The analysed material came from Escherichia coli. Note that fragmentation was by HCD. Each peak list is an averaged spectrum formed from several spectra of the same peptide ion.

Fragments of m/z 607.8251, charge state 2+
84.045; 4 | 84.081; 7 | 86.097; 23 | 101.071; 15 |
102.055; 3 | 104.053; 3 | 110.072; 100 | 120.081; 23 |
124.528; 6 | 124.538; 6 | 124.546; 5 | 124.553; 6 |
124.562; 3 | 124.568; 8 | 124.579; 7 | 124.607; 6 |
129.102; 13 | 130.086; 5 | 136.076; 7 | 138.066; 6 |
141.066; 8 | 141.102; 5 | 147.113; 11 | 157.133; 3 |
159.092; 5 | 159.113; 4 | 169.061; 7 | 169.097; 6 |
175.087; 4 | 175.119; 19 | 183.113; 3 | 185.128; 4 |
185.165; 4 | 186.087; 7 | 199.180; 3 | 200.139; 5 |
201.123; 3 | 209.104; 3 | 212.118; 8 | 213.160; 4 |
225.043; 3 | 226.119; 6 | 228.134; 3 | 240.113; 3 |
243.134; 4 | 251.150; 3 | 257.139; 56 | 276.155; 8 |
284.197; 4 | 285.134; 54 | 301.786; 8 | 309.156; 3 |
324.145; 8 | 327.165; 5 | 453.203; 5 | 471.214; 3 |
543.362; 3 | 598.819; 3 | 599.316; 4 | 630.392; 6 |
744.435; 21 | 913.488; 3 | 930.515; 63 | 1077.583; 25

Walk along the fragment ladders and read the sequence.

The precursor is at m/z 607.8251, its charge is 2+, and its neutral mass is 1213.636 Da.

The y ions, taken from the C-terminus, build up from water plus a proton (19.018):
y1 175.119: +156.101 = R
y? 543.362: +368.243 = a stretch of undetermined residues
y? 630.392: +87.030 = S
y? 744.435: +114.043 = N
y? 930.515: +186.080 = W
y? 1077.583: +147.068 = F
MH+ minus the last y ion: 137.06 = H

b series, N-terminal residue first, counted from a proton (1.007):
b2 285.134: +284.127 = a gap that may be F + H (this step gives no order)
b3 471.214: +186.080 = W

What the steps support is HFWNS(368.243 Da)R; they leave the rest open.

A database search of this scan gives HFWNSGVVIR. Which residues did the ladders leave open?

368.243 = GVVI (calculated 368.242)
Peptide mass: 1213.636 Da (calculated).

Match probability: 99%
Fragment ions: 110.072 -> H immonium; 930.515 -> y8; 257.139 -> a2; 285.134 -> b2; 1077.583 -> y9; 120.081 -> F immonium; 86.097 -> L/I immonium; 744.435 -> y7; 175.119 -> y1; 630.392 -> y6; 159.092 -> W immonium; 453.203 -> b3-H2O; 213.160 -> internal-VI; 185.165 -> internal-VI-CO; 599.316 -> precursor-NH3^2+; 543.362 -> y5; 471.214 -> b3; 598.819 -> precursor-H2O^2+; 913.488 -> y8-NH3